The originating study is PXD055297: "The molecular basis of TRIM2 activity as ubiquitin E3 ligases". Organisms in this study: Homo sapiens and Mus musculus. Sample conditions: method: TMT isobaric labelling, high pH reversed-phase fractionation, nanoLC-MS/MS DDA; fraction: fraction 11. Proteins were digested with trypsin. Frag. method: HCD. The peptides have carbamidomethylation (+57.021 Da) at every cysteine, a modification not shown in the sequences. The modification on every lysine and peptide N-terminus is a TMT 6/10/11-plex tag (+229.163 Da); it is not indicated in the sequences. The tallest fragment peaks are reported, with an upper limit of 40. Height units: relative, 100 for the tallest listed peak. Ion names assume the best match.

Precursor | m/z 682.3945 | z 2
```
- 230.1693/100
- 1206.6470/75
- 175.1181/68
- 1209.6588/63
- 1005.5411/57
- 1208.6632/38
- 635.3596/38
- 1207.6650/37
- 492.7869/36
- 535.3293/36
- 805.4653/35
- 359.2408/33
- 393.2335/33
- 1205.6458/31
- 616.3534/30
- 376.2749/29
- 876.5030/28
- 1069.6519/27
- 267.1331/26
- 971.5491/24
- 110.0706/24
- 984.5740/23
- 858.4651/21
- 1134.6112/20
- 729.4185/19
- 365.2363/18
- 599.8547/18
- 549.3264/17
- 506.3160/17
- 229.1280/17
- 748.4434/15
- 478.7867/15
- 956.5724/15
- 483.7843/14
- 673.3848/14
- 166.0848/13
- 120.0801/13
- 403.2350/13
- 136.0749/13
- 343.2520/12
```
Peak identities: y1 at 175.1181, y3 at 359.2408, y7 at 729.4185, y8 at 858.4651, y9 at 971.5491, b1 at 393.2335, b2 at 506.3160, b3 at 635.3596, b4 at 748.4434, b5 at 805.4653, b6 at 876.5030, b7 at 1005.5411, y2-NH3 at 229.1280, a1 at 365.2363, precursor-H2O(2+) at 673.3848, imm Y at 136.0749, tag ion at 230.1693
Best hit: YLELGAEIAR [confident, 99%]
PTMs: only the fixed ones | Calculated mass: 1362.7710 Da | Share of listed intensity explained: 47% | Bonds covered: 8 of 9 | Order not shown by the fragments: I8-A9